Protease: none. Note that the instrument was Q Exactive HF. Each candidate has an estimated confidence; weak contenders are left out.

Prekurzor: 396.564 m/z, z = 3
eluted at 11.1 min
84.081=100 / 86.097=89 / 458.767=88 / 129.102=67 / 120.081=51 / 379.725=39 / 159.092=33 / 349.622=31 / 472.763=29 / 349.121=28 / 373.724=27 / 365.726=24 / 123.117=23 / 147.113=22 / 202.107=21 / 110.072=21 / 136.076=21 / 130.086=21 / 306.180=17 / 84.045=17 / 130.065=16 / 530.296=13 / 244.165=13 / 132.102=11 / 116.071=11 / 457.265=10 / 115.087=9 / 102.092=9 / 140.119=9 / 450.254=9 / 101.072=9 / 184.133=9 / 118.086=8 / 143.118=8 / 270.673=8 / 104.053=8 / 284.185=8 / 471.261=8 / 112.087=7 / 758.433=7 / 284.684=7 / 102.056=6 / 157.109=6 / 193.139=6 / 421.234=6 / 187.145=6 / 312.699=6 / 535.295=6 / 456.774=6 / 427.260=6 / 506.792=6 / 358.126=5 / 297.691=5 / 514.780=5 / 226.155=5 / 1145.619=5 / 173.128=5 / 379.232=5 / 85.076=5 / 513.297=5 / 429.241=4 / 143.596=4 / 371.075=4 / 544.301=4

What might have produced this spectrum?
RINRFAWPK
P(correct): 99%

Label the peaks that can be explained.
- immonium K-NH3, 84.081
- immonium L/I, 86.097
- y1-H2O+, 129.102
- immonium F, 120.081
- b6++, 379.725
- immonium W, 159.092
- b7++, 472.763
- y1+, 147.113
- y1-NH3+, 130.086
- y2+, 244.165
- b4++, 270.673
- immonium R-NH3, 112.087
- b6+, 758.433
- y2-H2O+, 226.155

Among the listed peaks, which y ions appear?
y1 and y2.

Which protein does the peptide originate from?
Band 4.1-like protein 1 (EPB41L1, Q9H4G0), residues 315 to 323; it is shared, with other genes numbering 2.